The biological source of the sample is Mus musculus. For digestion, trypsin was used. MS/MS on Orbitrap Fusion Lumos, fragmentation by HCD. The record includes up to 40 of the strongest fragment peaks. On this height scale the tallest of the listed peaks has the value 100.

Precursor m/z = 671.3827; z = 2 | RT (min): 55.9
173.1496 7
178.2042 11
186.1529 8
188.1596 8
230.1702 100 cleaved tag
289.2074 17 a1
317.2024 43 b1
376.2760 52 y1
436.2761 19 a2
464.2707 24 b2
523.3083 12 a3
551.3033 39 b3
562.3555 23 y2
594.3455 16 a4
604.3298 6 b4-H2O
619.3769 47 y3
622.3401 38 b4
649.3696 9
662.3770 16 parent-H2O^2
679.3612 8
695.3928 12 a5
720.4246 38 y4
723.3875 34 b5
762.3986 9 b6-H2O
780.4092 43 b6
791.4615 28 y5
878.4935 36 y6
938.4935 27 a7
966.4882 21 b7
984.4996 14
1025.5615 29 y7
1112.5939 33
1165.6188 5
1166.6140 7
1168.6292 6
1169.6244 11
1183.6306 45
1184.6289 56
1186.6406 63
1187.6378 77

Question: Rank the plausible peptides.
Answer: {"(tmt)-SFSATGWK(tmt)": 0.99}

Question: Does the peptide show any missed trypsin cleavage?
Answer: None were missed.